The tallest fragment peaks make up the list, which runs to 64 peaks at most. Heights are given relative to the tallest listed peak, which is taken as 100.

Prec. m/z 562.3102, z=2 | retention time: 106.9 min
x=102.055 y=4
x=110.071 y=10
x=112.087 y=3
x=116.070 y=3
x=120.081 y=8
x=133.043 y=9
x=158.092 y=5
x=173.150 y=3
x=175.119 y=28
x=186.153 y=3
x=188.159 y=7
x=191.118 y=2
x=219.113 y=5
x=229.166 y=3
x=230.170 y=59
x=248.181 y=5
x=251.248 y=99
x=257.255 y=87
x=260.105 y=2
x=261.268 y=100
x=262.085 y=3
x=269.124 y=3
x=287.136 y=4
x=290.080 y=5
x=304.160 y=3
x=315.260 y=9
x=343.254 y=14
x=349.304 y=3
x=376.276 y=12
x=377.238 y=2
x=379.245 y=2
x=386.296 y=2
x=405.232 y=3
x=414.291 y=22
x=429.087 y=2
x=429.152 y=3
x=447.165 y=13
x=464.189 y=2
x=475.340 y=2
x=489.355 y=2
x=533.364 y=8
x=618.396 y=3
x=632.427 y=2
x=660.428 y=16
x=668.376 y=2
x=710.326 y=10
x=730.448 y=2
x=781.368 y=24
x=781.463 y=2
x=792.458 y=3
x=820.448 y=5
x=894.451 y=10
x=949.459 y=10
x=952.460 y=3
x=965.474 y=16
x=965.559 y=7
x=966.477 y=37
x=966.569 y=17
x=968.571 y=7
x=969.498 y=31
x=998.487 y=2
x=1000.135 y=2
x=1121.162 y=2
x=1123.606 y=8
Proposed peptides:
* [TMT6plex]-LAFVC[Carbamidomethyl]ER	0.99
Calculated mass: 1122.6059 Da
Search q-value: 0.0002
Assignments:
- 102.055: immonium E
- 112.087: immonium R-NH3
- 120.081: immonium F
- 133.043: immonium C(cam)
- 158.092: y1-NH3
- 175.119: y1
- 230.170: tag ion
- 287.136: y2-NH3
- 304.160: y2
- 315.260: a1
- 343.254: b1
- 386.296: a2
- 414.291: b2
- 447.165: y3-NH3
- 464.189: y3
- 533.364: a3
- 660.428: b4
- 710.326: y5
- 781.368: y6
- 792.458: a5
- 820.448: b5
- 1123.606: precursor

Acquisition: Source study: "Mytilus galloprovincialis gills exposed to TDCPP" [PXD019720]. Source organism: Mytilus galloprovincialis. Conditions of this sample: run type: fraction series; material: gills; mixed conditions: control, solvent control (acetone) and TDCPP 10 µg/L at 7 and 28 days; extract: high pH reversed-phase peptide fraction; fraction: fraction 6. Peptides were generated by digestion with trypsin. Spectra from LTQ Orbitrap Elite.